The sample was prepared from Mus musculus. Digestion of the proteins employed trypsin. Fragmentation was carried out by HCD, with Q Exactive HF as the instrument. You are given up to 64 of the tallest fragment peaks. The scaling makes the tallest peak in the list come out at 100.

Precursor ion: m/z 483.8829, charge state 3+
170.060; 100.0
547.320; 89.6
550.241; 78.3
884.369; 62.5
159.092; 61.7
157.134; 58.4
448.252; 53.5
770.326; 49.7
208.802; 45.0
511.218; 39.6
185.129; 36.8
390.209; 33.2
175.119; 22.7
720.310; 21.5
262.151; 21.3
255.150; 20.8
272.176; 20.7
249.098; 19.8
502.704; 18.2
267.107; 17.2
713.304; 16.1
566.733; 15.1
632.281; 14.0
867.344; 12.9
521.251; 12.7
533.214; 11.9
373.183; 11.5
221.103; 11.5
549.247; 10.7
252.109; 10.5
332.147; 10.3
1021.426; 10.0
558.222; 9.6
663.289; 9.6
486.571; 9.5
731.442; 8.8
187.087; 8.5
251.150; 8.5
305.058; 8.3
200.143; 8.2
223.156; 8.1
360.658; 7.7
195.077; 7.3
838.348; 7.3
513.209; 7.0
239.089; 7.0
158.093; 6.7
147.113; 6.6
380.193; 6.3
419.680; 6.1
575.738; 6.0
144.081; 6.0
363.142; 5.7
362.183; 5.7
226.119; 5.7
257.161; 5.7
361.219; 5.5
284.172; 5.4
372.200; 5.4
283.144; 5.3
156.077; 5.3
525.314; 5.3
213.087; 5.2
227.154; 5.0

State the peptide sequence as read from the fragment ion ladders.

Precursor: m/z 483.8829; charge: 3+; neutral mass: 1448.627 Da.

y series, read from the C-terminus, beginning at water plus a proton (19.018):
y1 175.119: +156.101 = R
y2 262.151: +87.032 = S
y3 390.209: +128.058 = Q
y4 550.241: +160.032 = C(+57.02)
y5 713.304: +163.063 = Y
y6 770.326: +57.022 = G
y7 884.369: +114.043 = N
y8 1021.426: +137.057 = H
What is left from the last y ion to MH+: 428.21 = an unresolved gap

Combined: <gap 428.21>HNGYC(+57.02)QSR. These steps give only the mass of each gap.

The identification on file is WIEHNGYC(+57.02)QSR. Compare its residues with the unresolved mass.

WIE accounts for the 428.21 gap (calc. 428.206).
Calculated mass 1448.626 Da; observed 1448.627 Da.

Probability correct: 0.99
Interpreted peaks:
158.093: y(1)-NH3
159.092: imm(W)
175.119: y(1)
252.109: int. HN
262.151: y(2)
267.107: y(4)-NH3²⁺
272.176: a(2)
332.147: b(5)-NH3²⁺
360.658: b(6)-NH3²⁺
362.183: int. IEH-H2O
372.200: y(3)-H2O
373.183: y(3)-NH3
380.193: int. IEH
390.209: y(3)
502.704: y(8)-NH3²⁺
511.218: y(8)²⁺
533.214: y(4)-NH3
550.241: y(4)
566.733: y(9)-H2O²⁺
575.738: y(9)²⁺
632.281: y(10)²⁺
663.289: b(5)-NH3
713.304: y(5)
720.310: b(6)-NH3
770.326: y(6)
867.344: y(7)-NH3
884.369: y(7)
1021.426: y(8)